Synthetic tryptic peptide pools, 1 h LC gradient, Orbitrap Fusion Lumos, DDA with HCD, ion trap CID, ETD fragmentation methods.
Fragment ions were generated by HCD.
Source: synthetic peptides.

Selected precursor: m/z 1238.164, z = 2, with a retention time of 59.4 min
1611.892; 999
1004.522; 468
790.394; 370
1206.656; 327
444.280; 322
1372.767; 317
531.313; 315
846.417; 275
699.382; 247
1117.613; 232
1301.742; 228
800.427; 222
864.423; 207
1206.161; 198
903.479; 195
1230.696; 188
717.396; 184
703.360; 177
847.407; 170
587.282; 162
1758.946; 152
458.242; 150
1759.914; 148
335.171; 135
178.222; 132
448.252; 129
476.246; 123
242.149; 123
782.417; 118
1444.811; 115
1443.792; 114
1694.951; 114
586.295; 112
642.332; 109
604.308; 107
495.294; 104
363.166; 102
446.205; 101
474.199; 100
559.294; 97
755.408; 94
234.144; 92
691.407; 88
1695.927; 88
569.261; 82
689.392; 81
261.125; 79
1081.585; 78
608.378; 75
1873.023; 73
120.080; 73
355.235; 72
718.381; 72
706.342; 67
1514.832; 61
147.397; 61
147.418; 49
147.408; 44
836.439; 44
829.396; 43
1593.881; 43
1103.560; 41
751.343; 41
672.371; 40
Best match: GTGFLQLM[+15.9949]PAAAALITLSGDSPLSK - 0.99
PTMs: oxidation on M8 | Chemical formula: C110H183N27O35S | Calculated mass: 2474.3091 Da | Matched intensity: 82% | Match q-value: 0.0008 | Measured neutral mass: 2474.313 Da
Peak identities: 120.08 (imm F), 234.14 (y(2)+), 242.15 (internal LQ), 261.13 (internal LM[+15.9949]), 335.17 (a(4)+), 355.24 (internal LQL), 363.17 (b(4)+), 444.28 (y(4)+), 448.25 (a(5)+), 458.24 (b(5)-H2O+), 476.25 (b(5)+), 495.29 (internal PAAAAL), 531.31 (y(5)+), 586.30 (b(6)-H2O+), 587.28 (b(6)-NH3+), 604.31 (b(6)+), 689.39 (a(7)+), 699.38 (b(7)-H2O+), 703.36 (y(7)+), 717.40 (b(7)+), 790.39 (y(8)+), 800.43 (b(8)-CH4SO+), 836.44 (a(8)+), 846.42 (b(8)-H2O+), 847.41 (b(8)-NH3+), 864.42 (b(8)+), 903.48 (y(9)+), 1004.52 (y(10)+), 1103.56 (b(11)+), 1117.61 (y(11)+), 1206.16 (parent-CH4SO++), 1206.66 (parent-CH4SO++ M+1), 1230.70 (y(12)+), 1301.74 (y(13)+), 1372.77 (y(14)+), 1443.79 (y(15)+), 1444.81 (y(15)+ M+1), 1514.83 (y(16)+), 1593.88 (y(17)-H2O+), 1611.89 (y(17)+), 1694.95 (y(18)-CH4SO+), 1695.93 (y(18)-CH4SO+ M+1), 1758.95 (y(18)+)